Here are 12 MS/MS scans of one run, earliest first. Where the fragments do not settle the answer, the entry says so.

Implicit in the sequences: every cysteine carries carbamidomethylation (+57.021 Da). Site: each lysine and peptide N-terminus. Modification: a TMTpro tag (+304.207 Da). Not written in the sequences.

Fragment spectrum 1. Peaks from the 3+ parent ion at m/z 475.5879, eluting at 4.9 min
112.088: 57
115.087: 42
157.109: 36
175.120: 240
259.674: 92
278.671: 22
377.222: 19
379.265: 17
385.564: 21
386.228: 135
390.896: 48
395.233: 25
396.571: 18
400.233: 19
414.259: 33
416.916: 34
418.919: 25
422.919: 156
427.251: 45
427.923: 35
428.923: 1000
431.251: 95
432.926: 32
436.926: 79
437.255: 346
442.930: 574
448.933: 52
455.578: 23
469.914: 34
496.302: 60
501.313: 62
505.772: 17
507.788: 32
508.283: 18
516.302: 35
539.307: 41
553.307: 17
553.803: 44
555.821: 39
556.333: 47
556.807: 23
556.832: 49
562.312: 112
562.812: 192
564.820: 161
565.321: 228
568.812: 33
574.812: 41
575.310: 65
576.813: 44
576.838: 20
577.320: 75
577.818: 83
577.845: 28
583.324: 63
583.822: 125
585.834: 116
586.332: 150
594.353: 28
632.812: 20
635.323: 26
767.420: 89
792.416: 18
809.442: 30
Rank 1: GRPSS(+79.97)PQRR, very low
Fragment assignments:
112.088: 57 imm R-NH3
115.087: 42 n/a
157.109: 36 y1-H2O
175.120: 240 y1
259.674: 92 b2 2+
278.671: 22 y4 2+
377.222: 19 n/a
379.265: 17 n/a
385.564: 21 n/a
386.228: 135 b5-H3PO4 2+
390.896: 48 n/a
395.233: 25 n/a
396.571: 18 n/a
400.233: 19 n/a
414.259: 33 n/a
416.916: 34 n/a
418.919: 25 n/a
422.919: 156 n/a
427.251: 45 n/a
427.923: 35 n/a
428.923: 1000 n/a
431.251: 95 n/a
432.926: 32 n/a
436.926: 79 n/a
437.255: 346 n/a
442.930: 574 precursor-H3PO4 3+
448.933: 52 n/a
455.578: 23 n/a
469.914: 34 precursor-NH3 3+
496.302: 60 n/a
501.313: 62 b2-NH3
505.772: 17 n/a
507.788: 32 n/a
508.283: 18 n/a
516.302: 35 n/a
539.307: 41 y4-NH3
553.307: 17 n/a
553.803: 44 n/a
555.821: 39 n/a
556.333: 47 y4
556.807: 23 n/a
556.832: 49 n/a
562.312: 112 n/a
562.812: 192 n/a
564.820: 161 n/a
565.321: 228 n/a
568.812: 33 n/a
574.812: 41 n/a
575.310: 65 n/a
576.813: 44 n/a
576.838: 20 b8-H3PO4 2+
577.320: 75 n/a
577.818: 83 n/a
577.845: 28 n/a
583.324: 63 n/a
583.822: 125 n/a
585.834: 116 n/a
586.332: 150 n/a
594.353: 28 n/a
632.812: 20 n/a
635.323: 26 n/a
767.420: 89 n/a
792.416: 18 n/a
809.442: 30 y7-H3PO4

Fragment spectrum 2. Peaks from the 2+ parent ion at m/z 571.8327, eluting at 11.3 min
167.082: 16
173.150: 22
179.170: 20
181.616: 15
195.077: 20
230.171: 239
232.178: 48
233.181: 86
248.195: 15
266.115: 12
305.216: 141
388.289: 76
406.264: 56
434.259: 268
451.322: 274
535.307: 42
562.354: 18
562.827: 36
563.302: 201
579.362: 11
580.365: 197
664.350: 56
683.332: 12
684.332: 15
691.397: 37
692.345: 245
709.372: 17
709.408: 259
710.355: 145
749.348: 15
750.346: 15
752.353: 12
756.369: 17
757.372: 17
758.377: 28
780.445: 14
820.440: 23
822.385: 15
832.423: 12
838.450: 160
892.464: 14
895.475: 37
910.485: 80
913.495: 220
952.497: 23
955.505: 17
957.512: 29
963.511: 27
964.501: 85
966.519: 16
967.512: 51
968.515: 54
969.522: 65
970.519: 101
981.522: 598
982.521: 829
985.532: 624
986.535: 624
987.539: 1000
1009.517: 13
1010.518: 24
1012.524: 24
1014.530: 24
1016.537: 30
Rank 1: unassigned

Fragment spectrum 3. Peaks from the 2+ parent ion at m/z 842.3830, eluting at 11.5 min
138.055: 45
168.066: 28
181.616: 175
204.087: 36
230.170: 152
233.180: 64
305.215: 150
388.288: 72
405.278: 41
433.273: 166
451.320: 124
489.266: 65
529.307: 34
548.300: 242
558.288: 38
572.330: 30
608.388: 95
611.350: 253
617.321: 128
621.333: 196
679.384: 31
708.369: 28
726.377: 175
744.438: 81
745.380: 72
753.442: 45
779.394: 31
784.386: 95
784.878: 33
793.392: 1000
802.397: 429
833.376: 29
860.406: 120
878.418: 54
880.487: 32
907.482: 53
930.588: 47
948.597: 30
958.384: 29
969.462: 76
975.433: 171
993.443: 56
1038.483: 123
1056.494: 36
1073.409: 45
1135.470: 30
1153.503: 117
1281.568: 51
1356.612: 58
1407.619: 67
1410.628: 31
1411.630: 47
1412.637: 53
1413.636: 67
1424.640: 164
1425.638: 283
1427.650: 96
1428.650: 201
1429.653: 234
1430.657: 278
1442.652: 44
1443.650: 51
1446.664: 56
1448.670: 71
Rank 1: ADANDS(+79.97)DCK, very low
Fragment assignments:
138.055: 45 n/a
168.066: 28 n/a
181.616: 175 n/a
204.087: 36 n/a
230.170: 152 n/a
233.180: 64 n/a
305.215: 150 intact tag
388.288: 72 n/a
405.278: 41 n/a
433.273: 166 n/a
451.320: 124 y1
489.266: 65 n/a
529.307: 34 n/a
548.300: 242 n/a
558.288: 38 n/a
572.330: 30 n/a
608.388: 95 n/a
611.350: 253 y2
617.321: 128 n/a
621.333: 196 n/a
679.384: 31 n/a
708.369: 28 y3-H2O
726.377: 175 y3
744.438: 81 n/a
745.380: 72 n/a
753.442: 45 n/a
779.394: 31 n/a
784.386: 95 n/a
784.878: 33 n/a
793.392: 1000 precursor-H3PO4 2+
802.397: 429 n/a
833.376: 29 precursor-H2O 2+
860.406: 120 b6-H3PO4
878.418: 54 n/a
880.487: 32 n/a
907.482: 53 n/a
930.588: 47 n/a
948.597: 30 n/a
958.384: 29 b6
969.462: 76 n/a
975.433: 171 b7-H3PO4
993.443: 56 n/a
1038.483: 123 n/a
1056.494: 36 n/a
1073.409: 45 b7
1135.470: 30 b8-H3PO4
1153.503: 117 n/a
1281.568: 51 n/a
1356.612: 58 n/a
1407.619: 67 n/a
1410.628: 31 n/a
1411.630: 47 n/a
1412.637: 53 n/a
1413.636: 67 n/a
1424.640: 164 n/a
1425.638: 283 n/a
1427.650: 96 n/a
1428.650: 201 n/a
1429.653: 234 n/a
1430.657: 278 n/a
1442.652: 44 n/a
1443.650: 51 n/a
1446.664: 56 n/a
1448.670: 71 n/a

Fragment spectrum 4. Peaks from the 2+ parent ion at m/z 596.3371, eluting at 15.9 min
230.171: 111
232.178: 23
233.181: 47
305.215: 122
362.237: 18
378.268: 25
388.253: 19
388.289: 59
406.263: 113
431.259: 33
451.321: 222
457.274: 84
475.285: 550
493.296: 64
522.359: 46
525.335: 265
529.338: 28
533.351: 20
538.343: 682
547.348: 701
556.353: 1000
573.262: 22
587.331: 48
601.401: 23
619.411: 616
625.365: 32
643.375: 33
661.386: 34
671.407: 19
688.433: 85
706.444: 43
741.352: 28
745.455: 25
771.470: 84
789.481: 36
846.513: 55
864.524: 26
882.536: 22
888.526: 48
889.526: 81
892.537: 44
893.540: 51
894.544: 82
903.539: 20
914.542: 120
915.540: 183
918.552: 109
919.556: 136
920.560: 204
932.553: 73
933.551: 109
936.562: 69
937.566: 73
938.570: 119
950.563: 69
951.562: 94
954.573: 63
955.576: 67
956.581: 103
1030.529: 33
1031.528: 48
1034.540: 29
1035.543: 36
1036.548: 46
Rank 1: unidentified

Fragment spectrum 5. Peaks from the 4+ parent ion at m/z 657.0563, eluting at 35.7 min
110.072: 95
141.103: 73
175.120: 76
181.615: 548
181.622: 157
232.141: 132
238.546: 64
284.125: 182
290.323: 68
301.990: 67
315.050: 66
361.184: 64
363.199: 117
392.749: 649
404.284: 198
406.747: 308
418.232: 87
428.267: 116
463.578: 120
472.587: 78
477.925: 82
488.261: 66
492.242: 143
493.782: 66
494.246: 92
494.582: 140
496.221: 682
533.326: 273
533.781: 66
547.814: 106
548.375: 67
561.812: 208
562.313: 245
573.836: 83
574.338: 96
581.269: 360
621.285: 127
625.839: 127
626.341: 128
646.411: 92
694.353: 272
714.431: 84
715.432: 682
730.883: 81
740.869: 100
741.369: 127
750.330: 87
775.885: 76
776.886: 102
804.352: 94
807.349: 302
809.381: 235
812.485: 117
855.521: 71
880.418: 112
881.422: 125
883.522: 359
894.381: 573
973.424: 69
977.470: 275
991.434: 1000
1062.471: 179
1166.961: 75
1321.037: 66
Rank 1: none found

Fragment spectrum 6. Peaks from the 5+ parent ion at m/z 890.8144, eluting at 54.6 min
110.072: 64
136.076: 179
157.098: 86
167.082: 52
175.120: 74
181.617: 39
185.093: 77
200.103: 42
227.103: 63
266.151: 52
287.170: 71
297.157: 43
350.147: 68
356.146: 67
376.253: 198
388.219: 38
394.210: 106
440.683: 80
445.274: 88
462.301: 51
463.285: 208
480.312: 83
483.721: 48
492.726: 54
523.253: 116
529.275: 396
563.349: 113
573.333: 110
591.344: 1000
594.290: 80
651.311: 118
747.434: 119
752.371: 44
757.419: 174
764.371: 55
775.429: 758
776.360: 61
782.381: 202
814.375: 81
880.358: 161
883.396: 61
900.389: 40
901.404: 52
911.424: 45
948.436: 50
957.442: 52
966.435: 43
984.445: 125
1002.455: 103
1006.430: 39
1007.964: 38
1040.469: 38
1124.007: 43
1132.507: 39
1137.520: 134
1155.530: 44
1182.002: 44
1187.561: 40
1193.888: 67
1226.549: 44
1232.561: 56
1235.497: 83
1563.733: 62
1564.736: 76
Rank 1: ASQPSPPAQEAGYSTLAQSYTPDHPSELPEEPSS(+79.97)PQER, medium or ASQPSPPAQEAGYSTLAQSYTPDHPSELPEEPS(+79.97)SPQER, very low
Protein's organism: Mus musculus
Fragment assignments (top candidate):
110.072: 64 imm H
136.076: 179 imm Y
157.098: 86 int PS-CO
167.082: 52 int PS-H2O
175.120: 74 y1
181.617: 39 n/a
185.093: 77 int PS
200.103: 42 int AQ
227.103: 63 int PE
266.151: 52 int PPA
287.170: 71 n/a
297.157: 43 int PAQ
350.147: 68 int PDH
356.146: 67 int PEE
376.253: 198 b1
388.219: 38 n/a
394.210: 106 int PPAQ
440.683: 80 y7 2+
445.274: 88 b2-H2O
462.301: 51 n/a
463.285: 208 b2
480.312: 83 n/a
483.721: 48 n/a
492.726: 54 n/a
523.253: 116 int PPAQE
529.275: 396 y4
563.349: 113 a3
573.333: 110 b3-H2O
591.344: 1000 b3
594.290: 80 int PPAQEA
651.311: 118 n/a
747.434: 119 a5
752.371: 44 n/a
757.419: 174 b5-H2O
764.371: 55 n/a
775.429: 758 b5
776.360: 61 n/a
782.381: 202 y7-H3PO4
814.375: 81 n/a
880.358: 161 y7
883.396: 61 n/a
900.389: 40 n/a
901.404: 52 n/a
911.424: 45 y8-H3PO4
948.436: 50 n/a
957.442: 52 n/a
966.435: 43 n/a
984.445: 125 n/a
1002.455: 103 n/a
1006.430: 39 n/a
1007.964: 38 n/a
1040.469: 38 y9-H3PO4
1124.007: 43 n/a
1132.507: 39 y20-H3PO4 2+
1137.520: 134 y10-H3PO4
1155.530: 44 n/a
1182.002: 44 n/a
1187.561: 40 n/a
1193.888: 67 n/a
1226.549: 44 n/a
1232.561: 56 n/a
1235.497: 83 y10
1563.733: 62 y14-H3PO4
1564.736: 76 y14-H3PO4 iso1

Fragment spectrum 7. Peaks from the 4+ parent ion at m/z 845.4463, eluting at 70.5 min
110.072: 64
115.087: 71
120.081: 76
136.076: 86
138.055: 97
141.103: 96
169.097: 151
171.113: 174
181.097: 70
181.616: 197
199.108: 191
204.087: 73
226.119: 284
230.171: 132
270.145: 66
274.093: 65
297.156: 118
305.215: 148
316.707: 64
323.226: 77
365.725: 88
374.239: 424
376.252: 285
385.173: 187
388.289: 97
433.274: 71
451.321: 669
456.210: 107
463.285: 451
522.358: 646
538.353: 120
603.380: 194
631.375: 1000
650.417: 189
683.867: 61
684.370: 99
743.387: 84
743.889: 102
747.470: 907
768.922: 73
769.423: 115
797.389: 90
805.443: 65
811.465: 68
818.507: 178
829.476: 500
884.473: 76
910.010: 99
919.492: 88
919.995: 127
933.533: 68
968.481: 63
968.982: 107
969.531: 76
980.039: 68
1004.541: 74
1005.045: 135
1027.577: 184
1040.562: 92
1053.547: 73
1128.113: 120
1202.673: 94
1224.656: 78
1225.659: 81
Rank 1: SWYQELLAALQFCAGEALNEELSK, low or ASPAHTWLCKPMSAHSDQQVSK, very low
Fragment assignments (top candidate):
110.072: 64 n/a
115.087: 71 n/a
120.081: 76 imm F
136.076: 86 imm Y
138.055: 97 n/a
141.103: 96 n/a
169.097: 151 n/a
171.113: 174 n/a
181.097: 70 n/a
181.616: 197 n/a
199.108: 191 n/a
204.087: 73 n/a
226.119: 284 n/a
230.171: 132 n/a
270.145: 66 n/a
274.093: 65 n/a
297.156: 118 n/a
305.215: 148 intact tag
316.707: 64 n/a
323.226: 77 n/a
365.725: 88 n/a
374.239: 424 n/a
376.252: 285 n/a
385.173: 187 n/a
388.289: 97 n/a
433.274: 71 n/a
451.321: 669 y1
456.210: 107 n/a
463.285: 451 n/a
522.358: 646 n/a
538.353: 120 y2
603.380: 194 n/a
631.375: 1000 n/a
650.417: 189 n/a
683.867: 61 n/a
684.370: 99 n/a
743.387: 84 n/a
743.889: 102 n/a
747.470: 907 n/a
768.922: 73 n/a
769.423: 115 n/a
797.389: 90 n/a
805.443: 65 n/a
811.465: 68 n/a
818.507: 178 n/a
829.476: 500 n/a
884.473: 76 n/a
910.010: 99 n/a
919.492: 88 n/a
919.995: 127 n/a
933.533: 68 n/a
968.481: 63 n/a
968.982: 107 n/a
969.531: 76 n/a
980.039: 68 n/a
1004.541: 74 n/a
1005.045: 135 n/a
1027.577: 184 n/a
1040.562: 92 n/a
1053.547: 73 n/a
1128.113: 120 n/a
1202.673: 94 n/a
1224.656: 78 b7
1225.659: 81 b7 iso1

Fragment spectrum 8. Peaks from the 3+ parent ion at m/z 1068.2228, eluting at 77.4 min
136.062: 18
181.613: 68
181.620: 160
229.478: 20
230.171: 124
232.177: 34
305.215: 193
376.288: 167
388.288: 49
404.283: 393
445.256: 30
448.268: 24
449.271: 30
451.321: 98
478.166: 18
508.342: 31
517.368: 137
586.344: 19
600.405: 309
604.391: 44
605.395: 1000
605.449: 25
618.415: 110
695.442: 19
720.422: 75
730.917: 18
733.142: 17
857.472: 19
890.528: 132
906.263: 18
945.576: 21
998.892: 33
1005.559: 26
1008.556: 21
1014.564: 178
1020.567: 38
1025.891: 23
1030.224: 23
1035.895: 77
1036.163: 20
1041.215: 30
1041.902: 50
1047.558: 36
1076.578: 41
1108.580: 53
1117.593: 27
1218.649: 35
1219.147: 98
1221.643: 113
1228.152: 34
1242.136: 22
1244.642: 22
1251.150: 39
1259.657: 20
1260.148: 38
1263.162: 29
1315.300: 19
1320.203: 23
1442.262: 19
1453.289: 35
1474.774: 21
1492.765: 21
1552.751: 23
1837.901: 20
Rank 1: VLTPTQVM(+15.99)NRPSS(+79.97)ISWDGLDPGK, low or VLTPTQVM(+15.99)NRPS(+79.97)SISWDGLDPGK, very low or VLTPTQVM(+15.99)NRPSSIS(+79.97)WDGLDPGK, very low
Protein's organism: Mus musculus
Fragment assignments (top candidate):
136.062: 18 n/a
181.613: 68 n/a
181.620: 160 n/a
229.478: 20 n/a
230.171: 124 n/a
232.177: 34 n/a
305.215: 193 intact tag
376.288: 167 a1
388.288: 49 n/a
404.283: 393 b1
445.256: 30 n/a
448.268: 24 n/a
449.271: 30 n/a
451.321: 98 y1
478.166: 18 n/a
508.342: 31 y2
517.368: 137 b2
586.344: 19 n/a
600.405: 309 b3-H2O
604.391: 44 n/a
605.395: 1000 y3
605.449: 25 n/a
618.415: 110 b3
695.442: 19 n/a
720.422: 75 y4
730.917: 18 b10 2+
733.142: 17 n/a
857.472: 19 b13-H3PO4 2+
890.528: 132 y6
906.263: 18 n/a
945.576: 21 n/a
998.892: 33 n/a
1005.559: 26 y7
1008.556: 21 n/a
1014.564: 178 n/a
1020.567: 38 n/a
1025.891: 23 n/a
1030.224: 23 n/a
1035.895: 77 n/a
1036.163: 20 n/a
1041.215: 30 n/a
1041.902: 50 n/a
1047.558: 36 n/a
1076.578: 41 n/a
1108.580: 53 n/a
1117.593: 27 n/a
1218.649: 35 n/a
1219.147: 98 n/a
1221.643: 113 n/a
1228.152: 34 n/a
1242.136: 22 n/a
1244.642: 22 n/a
1251.150: 39 n/a
1259.657: 20 n/a
1260.148: 38 n/a
1263.162: 29 n/a
1315.300: 19 n/a
1320.203: 23 n/a
1442.262: 19 n/a
1453.289: 35 n/a
1474.774: 21 n/a
1492.765: 21 n/a
1552.751: 23 n/a
1837.901: 20 n/a

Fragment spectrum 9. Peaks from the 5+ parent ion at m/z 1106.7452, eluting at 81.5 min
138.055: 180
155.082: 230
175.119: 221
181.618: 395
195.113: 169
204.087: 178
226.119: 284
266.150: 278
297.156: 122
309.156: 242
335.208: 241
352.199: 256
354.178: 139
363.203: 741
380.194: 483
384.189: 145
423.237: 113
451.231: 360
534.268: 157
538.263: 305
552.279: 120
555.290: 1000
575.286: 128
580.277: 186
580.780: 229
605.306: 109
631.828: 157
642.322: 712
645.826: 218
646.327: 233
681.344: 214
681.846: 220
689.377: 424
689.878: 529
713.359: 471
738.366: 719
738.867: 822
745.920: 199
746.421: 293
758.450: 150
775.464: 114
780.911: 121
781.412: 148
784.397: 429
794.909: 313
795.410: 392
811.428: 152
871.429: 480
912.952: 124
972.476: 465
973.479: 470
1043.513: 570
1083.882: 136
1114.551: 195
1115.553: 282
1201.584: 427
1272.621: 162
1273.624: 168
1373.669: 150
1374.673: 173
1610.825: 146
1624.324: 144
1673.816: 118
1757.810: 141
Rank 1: unknown

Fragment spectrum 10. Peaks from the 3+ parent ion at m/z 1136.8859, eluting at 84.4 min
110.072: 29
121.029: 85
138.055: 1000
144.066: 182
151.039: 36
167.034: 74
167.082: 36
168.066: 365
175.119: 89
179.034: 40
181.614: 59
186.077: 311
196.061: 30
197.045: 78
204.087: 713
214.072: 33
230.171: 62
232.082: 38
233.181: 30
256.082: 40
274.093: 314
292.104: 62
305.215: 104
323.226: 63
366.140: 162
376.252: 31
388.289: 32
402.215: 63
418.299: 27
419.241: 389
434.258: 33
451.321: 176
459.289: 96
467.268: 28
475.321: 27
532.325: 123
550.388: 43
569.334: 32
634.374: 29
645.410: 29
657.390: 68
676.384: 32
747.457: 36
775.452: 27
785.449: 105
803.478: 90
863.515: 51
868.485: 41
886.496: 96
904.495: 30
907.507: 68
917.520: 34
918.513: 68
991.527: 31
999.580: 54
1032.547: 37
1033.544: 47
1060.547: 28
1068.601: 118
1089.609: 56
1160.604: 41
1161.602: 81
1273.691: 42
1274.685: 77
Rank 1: none found

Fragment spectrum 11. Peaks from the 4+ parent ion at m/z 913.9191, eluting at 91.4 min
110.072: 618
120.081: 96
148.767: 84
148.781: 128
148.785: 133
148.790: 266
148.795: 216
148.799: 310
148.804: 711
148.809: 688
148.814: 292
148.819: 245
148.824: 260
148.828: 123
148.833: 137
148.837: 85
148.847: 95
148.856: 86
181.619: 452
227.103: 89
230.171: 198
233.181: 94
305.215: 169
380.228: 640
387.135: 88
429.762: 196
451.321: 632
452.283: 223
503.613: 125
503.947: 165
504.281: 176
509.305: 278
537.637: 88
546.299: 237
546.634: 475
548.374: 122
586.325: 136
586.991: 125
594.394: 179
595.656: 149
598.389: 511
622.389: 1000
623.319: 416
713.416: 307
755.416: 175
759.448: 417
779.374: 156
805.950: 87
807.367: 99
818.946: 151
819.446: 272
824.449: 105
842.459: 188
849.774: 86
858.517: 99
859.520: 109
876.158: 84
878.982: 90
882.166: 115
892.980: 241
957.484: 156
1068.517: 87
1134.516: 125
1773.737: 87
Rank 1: unassigned

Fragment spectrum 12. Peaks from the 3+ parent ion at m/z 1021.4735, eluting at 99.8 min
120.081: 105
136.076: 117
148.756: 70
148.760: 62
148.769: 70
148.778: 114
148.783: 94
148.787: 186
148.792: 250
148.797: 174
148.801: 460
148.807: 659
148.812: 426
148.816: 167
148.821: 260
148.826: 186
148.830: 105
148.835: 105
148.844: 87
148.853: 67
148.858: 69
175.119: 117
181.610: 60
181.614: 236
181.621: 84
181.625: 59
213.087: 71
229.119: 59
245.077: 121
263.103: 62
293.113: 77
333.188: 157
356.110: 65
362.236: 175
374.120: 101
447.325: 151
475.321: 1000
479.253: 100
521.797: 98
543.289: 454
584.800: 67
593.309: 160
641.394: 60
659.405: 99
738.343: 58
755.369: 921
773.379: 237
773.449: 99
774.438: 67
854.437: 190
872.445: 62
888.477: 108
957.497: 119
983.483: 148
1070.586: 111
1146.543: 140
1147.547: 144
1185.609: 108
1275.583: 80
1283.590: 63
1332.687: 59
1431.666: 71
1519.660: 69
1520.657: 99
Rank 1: not identified

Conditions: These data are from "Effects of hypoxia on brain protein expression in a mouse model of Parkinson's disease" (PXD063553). Sample origin: Mus musculus. The study tests whether chronic continuous hypoxia (11% oxygen) prevents neurodegeneration in a mouse Parkinson's disease model made by intrastriatal injection of alpha-synuclein preformed fibrils, with alpha-synuclein monomer as the control. Substantia nigra proteomes and phosphoproteomes from four groups (monomer or fibril injection, each under normoxia or hypoxia) were quantified by TMTpro multiplexing. The sample: strain: C57BL/6J; material: substantia nigra; extract: phosphopeptide enrichment (Fe-NTA); method: TMTpro multiplex, Orbitrap LC-MS/MS; mixed conditions: alpha-synuclein monomer or preformed fibril injection, normoxia (21% oxygen) or hypoxia (11% oxygen). Proteins were subjected to digestion with trypsin. Precursor fragmentation: HCD.